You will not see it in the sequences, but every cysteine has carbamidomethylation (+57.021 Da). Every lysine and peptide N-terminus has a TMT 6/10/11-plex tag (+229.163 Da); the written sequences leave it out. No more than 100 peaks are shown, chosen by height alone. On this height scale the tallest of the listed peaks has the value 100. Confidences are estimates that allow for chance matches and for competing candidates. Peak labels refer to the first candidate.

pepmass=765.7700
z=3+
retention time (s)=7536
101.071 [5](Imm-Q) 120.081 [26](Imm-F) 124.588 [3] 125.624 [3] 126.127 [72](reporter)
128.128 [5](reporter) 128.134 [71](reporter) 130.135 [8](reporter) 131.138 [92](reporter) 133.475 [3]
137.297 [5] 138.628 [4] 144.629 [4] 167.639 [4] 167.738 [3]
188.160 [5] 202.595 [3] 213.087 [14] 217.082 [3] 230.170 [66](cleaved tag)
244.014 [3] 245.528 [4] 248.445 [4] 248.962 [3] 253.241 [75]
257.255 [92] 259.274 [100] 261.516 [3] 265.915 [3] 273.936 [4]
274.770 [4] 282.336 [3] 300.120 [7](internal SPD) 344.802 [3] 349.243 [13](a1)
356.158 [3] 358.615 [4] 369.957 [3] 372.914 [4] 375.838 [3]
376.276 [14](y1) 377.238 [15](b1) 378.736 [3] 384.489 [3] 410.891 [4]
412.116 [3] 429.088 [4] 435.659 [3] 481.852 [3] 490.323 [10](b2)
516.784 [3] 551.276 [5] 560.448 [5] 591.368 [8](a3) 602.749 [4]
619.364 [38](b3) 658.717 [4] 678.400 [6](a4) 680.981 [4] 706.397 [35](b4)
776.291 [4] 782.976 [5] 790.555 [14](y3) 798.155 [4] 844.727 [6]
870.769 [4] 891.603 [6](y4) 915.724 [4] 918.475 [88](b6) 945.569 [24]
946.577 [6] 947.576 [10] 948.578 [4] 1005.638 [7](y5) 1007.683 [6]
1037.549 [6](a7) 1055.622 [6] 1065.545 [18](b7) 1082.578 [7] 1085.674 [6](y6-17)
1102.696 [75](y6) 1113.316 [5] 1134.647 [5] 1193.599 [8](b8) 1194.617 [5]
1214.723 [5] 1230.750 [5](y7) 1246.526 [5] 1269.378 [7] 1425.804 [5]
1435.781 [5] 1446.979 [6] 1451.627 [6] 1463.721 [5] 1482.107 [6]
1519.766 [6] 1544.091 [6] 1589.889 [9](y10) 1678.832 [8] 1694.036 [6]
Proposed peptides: {"FLESPDFQPNTGKK": "99%"}
Mods: only the fixed ones
Calculated mass: 2294.2879 Da
Explained intensity: 55%
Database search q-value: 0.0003
Organism: Mytilus galloprovincialis

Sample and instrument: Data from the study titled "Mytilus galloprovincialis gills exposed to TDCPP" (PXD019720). The material is from Mytilus galloprovincialis. Conditions of this sample: run type: fraction series; material: gills; mixed conditions: control, solvent control (acetone) and TDCPP 10 µg/L at 7 and 28 days; extract: high pH reversed-phase peptide fraction; fraction: fraction 6. Enzyme: trypsin. The mass spectrometer used for acquisition was LTQ Orbitrap Elite.